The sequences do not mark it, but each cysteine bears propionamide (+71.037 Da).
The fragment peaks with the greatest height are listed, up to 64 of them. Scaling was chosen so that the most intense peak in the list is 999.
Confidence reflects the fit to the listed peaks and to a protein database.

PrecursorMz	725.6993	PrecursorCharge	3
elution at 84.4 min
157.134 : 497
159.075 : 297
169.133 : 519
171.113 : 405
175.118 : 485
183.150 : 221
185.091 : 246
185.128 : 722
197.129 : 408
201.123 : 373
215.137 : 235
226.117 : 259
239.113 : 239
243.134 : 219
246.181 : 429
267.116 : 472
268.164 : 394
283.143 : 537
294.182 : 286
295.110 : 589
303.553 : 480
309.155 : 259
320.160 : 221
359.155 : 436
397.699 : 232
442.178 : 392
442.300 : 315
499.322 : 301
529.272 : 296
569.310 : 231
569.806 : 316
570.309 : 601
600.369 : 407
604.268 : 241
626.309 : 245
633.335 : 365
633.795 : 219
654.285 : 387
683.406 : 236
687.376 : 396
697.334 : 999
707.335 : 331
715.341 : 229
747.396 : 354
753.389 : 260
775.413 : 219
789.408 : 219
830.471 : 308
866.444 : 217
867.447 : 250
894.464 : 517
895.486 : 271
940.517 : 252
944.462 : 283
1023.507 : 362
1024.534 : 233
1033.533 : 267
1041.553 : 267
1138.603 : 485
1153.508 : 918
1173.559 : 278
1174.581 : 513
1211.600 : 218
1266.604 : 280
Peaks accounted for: 246.181 (y2+ +VK); 442.300 (y4+ +PV); 499.322 (y5+ +G); 600.369 (y6+ +T); 747.396 (y7+ +M(ox)); 894.464 (y8+ +F); 1023.507 (y9+ +E); 1211.600 (y11+ +ST); 775.413 (y15++); 867.447 (y17++ +AL); 295.110 (b2+ +M(ox)F); 442.178 (b3+ +F); 626.309 (b5+ +AL); 697.334 (b6+ +A); 683.406 (y7-CH4SO+); 830.471 (y8-CH4SO+); 633.335 (b6-CH4SO+); 1033.533 (b10-H2O+); 267.116 (a2+); 268.164 (internal-APV)
Best match: M(ox)FFALAPVASTEFM(ox)TGPVVK (very strong, 99%)
Mods: oxidation on M1 and oxidation on M14 | Calculated mass: 2174.0792 Da | Mass error: -1.4 ppm | Share of listed intensity explained: 33% | Bond coverage: 12 of 19 | Species: Bos taurus | Neutral mass: 2174.076 Da

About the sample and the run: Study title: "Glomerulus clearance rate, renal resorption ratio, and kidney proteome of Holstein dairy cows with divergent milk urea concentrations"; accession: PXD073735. Species sampled: Bos taurus. The digestion used trypsin. Run on Q Exactive HF.